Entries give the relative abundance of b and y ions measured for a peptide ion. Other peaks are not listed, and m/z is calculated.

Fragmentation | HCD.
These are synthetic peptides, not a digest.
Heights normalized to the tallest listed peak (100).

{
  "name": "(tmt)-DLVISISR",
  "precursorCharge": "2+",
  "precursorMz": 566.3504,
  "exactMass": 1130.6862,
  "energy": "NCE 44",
  "moz": [175.119,262.151,345.197,375.235,458.281,462.267,575.351,670.434,674.420,757.466,787.504],
  "i": [100,17,97,12,99,16,18,47,12,40,51],
  "ion": ["y1","y2","b1","y3","b2","y4","y5","b4","y6","b5","y7"]
}

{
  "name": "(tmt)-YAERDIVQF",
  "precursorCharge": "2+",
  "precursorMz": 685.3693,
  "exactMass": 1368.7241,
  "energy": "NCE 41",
  "moz": [166.086,294.145,375.211,393.234,432.724,464.271,489.266,538.801,593.313,602.830,749.414,777.425,864.441,906.468,977.505,1076.594],
  "i": [14,4,12,20,100,22,16,12,34,14,4,16,20,4,26,6],
  "ion": ["y1","y2","b4++","b1","b5++","b2","b6++","b7++","b3","b8++","b4","y6","b5","y7","y8","b7"]
}

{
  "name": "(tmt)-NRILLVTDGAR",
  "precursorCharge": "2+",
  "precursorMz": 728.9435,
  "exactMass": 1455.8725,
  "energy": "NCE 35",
  "moz": [175.119,246.156,303.178,344.213,418.204,420.287,469.821,500.314,520.345,577.858,606.369,613.398,641.888,726.482,731.405,839.566,844.489,938.635,957.573,1039.682,1154.709,1211.731],
  "i": [28,2,100,2,7,1,4,7,3,17,5,2,6,2,3,4,4,3,6,2,34,2],
  "ion": ["y1","y2","y3","b1","y4","b5++","b6++","b2","b7++","b8++","b9++","b3","b10++","b4","y7","b5","y8","b6","y9","b7","b8","b9"]
}

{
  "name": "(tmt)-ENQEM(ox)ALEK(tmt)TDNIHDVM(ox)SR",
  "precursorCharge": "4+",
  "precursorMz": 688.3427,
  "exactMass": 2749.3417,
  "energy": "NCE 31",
  "moz": [175.119,359.213,380.674,409.186,437.216,473.256,494.237,508.255,520.938,601.314,601.647,623.282,625.326,674.338,710.030,717.352,730.357,748.372,760.341,774.411,780.904,781.395,845.425,859.417,873.425,877.392,882.448,901.967,937.486,939.469,948.429,987.468,996.011,1011.003,1102.495,1203.542],
  "i": [11,11,100,5,16,21,37,32,5,53,11,79,11,16,16,5,68,26,79,16,26,21,63,5,11,21,53,42,42,68,42,16,58,16,5,5],
  "ion": ["y1","b1","y6++","y3","y7++","b2","y8++","y4","y11+++","b3","y13+++","y5","y14+++","y15+++","b14+++","y16+++","b4","b15+++","y6","b9++","y11++","b16+++","y12++","b18+++","y7","b5","b11++","y13++","y14++","b12++","b6","y8","b13++","y15++","y9","y10"]
}

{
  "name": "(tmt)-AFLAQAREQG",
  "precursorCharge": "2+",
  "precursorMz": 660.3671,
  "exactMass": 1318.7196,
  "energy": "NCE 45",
  "moz": [204.098,301.207,333.140,448.276,489.242,494.301,560.279,561.360,632.397,688.337,759.374,760.456,831.493,872.458,1019.527],
  "i": [9,93,3,100,12,6,12,90,59,6,12,21,8,9,10],
  "ion": ["y2","b1","y3","b2","y4","b7++","y5","b3","b4","y6","y7","b5","b6","y8","y9"]
}

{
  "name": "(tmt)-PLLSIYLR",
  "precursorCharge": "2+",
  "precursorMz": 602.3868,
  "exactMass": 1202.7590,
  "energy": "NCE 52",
  "moz": [175.119,288.203,327.223,440.307,451.266,553.391,564.350,640.423,651.382,753.507,764.466,877.551],
  "i": [100,11,6,64,9,56,4,61,6,4,4,3],
  "ion": ["y1","y2","b1","b2","y3","b3","y4","b4","y5","b5","y6","y7"]
}

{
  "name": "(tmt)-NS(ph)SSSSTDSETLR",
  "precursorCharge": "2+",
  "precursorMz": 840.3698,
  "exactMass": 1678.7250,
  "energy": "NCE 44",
  "moz": [175.119,288.203,344.213,389.251,518.293,605.325,995.464,1082.496],
  "i": [100,15,42,33,11,88,12,8],
  "ion": ["y1","y2","b1","y3","y4","y5","y9","y10"]
}

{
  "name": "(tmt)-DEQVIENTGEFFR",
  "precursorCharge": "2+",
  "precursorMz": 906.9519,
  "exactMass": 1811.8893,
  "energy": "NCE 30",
  "moz": [175.119,322.187,345.197,469.256,474.240,598.298,602.298,655.320,701.367,756.367,814.451,870.410,943.493,999.453,1057.536,1112.537,1158.584,1211.605,1215.605,1339.664,1344.648,1468.707,1491.716,1638.785],
  "i": [66,13,100,56,70,5,92,16,95,13,62,55,56,39,19,51,8,25,7,24,24,28,8,11],
  "ion": ["y1","y2","b1","y3","b2","y4","b3","y5","b4","y6","b5","y7","b6","y8","b7","y9","b8","y10","b9","y11","b10","y12","b11","b12"]
}

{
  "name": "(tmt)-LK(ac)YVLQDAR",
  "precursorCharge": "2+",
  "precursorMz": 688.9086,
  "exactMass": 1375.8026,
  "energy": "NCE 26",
  "moz": [175.119,246.156,343.254,361.183,513.360,676.423,701.394,775.492,864.457,888.576,1016.634,1034.563,1131.661,1202.698],
  "i": [5,100,7,1,6,5,2,8,4,5,3,5,51,2],
  "ion": ["y1","y2","b1","y3","b2","b3","y6","b4","y7","b5","b6","y8","b7","b8"]
}

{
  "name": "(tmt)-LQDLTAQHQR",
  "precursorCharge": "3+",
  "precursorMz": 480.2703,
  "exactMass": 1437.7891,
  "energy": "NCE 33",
  "moz": [175.119,220.622,284.651,303.178,320.170,343.254,370.694,427.236,440.236,471.313,568.295,568.817,586.340,632.846,639.332,699.424,740.380,800.472,853.464,871.509,999.567],
  "i": [23,10,2,15,11,12,11,8,33,16,28,2,100,1,40,21,24,9,2,4,3],
  "ion": ["y1","y3++","y4++","y2","y5++","b1","y6++","y7++","y3","b2","y4","b8++","b3","b9++","y5","b4","y6","b5","y7","b6","b7"]
}

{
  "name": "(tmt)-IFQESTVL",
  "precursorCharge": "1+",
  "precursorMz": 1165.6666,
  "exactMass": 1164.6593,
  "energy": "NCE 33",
  "moz": [343.254,490.323,618.381,747.424,834.456,935.504,1034.572],
  "i": [100,75,73,97,65,86,49],
  "ion": ["b1","b2","b3","b4","b5","b6","b7"]
}

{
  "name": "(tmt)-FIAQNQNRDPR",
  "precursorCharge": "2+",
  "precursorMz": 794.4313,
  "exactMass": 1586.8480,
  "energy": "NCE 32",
  "moz": [175.119,272.172,377.239,490.323,561.360,658.849,785.401,1201.664,1316.691],
  "i": [7,100,2,1,1,4,3,1,72],
  "ion": ["y1","y2","b1","b2","b3","b9++","y6","b8","b9"]
}

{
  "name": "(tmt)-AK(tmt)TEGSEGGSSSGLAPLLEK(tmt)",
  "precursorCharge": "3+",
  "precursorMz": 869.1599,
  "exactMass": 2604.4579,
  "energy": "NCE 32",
  "moz": [301.207,329.736,376.276,414.773,444.781,450.292,473.292,505.318,516.808,581.329,609.840,618.402,638.351,658.465,681.867,725.383,731.486,768.899,797.410,828.539,853.952,889.470,899.576,937.997,994.539,1012.660,1069.682,1156.714,1161.652,1243.746],
  "i": [2,2,24,31,6,7,1,24,3,9,5,24,7,2,13,17,8,16,60,100,64,88,26,2,4,3,6,3,3,2],
  "ion": ["b1","b2++","y1","y5++","b4++","y6++","b5++","y2","b6++","b7++","b8++","y3","b9++","b2","b10++","b11++","y4","b12++","b13++","y5","b14++","b15++","y6","b16++","b17++","y7","y8","y9","b7","y10"]
}